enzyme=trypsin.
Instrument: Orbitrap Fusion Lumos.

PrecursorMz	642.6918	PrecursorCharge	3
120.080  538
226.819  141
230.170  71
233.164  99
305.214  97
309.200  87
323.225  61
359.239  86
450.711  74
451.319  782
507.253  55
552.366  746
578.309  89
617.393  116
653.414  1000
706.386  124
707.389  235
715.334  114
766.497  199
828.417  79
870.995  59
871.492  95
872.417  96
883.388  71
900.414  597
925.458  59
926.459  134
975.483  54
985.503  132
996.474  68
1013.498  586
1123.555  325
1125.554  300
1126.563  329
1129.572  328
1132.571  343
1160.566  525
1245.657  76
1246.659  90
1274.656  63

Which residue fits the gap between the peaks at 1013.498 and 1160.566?
The difference is 147.068, which corresponds to phenylalanine (F), residue mass 147.068.

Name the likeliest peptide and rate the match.
- NASVNREELFITTK[TMTpro] (confidence 99%)

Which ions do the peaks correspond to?
451.32 = y1; 552.37 = y2; 653.41 = y3; 766.50 = y4; 871.00 = y12++; 900.41 = b8; 450.71 = b8++; 1013.50 = b9; 507.25 = b9++; 1160.57 = b10; 883.39 = b8-NH3; 996.47 = b9-NH3; 872.42 = a8; 985.50 = a9; 1132.57 = a10; 120.08 = immonium F; 305.21 = intact tag; 871.49 = y12++ iso1

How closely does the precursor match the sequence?
Calculation gives m/z 642.6920, hence an error of -0.4 ppm.

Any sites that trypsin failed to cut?
No cut occurred after R6, so the count is 1.

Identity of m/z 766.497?
Peak at m/z 766.497, assigned y4: the last 4 residues (ITTK), charge 1+.